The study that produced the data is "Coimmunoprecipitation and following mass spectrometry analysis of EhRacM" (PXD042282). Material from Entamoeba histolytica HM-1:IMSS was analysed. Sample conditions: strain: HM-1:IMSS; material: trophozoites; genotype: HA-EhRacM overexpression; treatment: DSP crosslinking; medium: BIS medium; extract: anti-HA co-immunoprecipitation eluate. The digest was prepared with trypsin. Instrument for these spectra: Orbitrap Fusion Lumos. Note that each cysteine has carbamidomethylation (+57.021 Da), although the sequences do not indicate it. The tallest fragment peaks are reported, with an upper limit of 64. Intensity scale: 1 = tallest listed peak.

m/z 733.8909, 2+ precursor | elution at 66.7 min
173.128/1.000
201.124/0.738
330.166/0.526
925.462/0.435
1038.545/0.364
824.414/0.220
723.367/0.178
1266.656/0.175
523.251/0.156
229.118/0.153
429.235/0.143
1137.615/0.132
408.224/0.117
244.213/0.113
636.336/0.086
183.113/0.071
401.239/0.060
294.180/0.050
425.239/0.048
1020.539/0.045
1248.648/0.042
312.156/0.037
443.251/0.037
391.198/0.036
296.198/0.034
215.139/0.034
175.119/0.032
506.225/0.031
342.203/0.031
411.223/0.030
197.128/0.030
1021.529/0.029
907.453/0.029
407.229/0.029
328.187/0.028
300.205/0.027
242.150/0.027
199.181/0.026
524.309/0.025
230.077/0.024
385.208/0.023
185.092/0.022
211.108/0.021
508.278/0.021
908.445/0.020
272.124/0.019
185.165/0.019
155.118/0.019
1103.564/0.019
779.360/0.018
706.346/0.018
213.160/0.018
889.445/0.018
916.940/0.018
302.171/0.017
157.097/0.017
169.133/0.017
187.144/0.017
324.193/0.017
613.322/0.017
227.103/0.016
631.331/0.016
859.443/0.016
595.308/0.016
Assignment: TVEVLTTSIDNFK (0.99)
Modifications: none
Theoretical neutral mass: 1465.7664 Da
Mass error: +0.6 ppm
Explained intensity: 89%
Bond coverage: 10 of 12
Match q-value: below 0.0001
Protein match: Variant sh3 domain containing protein (EHI_110690, C4LUB6)
Position in protein: 87-99
Measured neutral mass: 1465.767 Da
Residues the ladder does not order: T1-V2, F12-K13
Peak assignments:
  173.128 a2
  183.113 b2-H2O
  185.165 VL-CO internal
  187.144 LT-CO internal
  197.128 LT-H2O internal
  201.124 b2
  211.108 VE-H2O internal
  213.160 VL internal
  215.139 LT internal
  229.118 VE internal
  230.077 DN internal
  294.180 y2
  302.171 a3
  312.156 b3-H2O
  324.193 EVL-H2O internal
  328.187 VEV internal
  330.166 b3
  342.203 EVL internal
  391.198 y3-NH3
  401.239 a4
  408.224 y3
  411.223 b4-H2O
  429.235 b4
  443.251 EVLT internal
  506.225 y4-NH3
  523.251 y4
  524.309 b5-H2O
  636.336 y5
  706.346 y6-NH3
  723.367 y6
  824.414 y7
  907.453 y8-H2O
  925.462 y8
  1020.539 y9-H2O
  1021.529 y9-NH3
  1038.545 y9
  1137.615 y10
  1248.648 y11-H2O
  1266.656 y11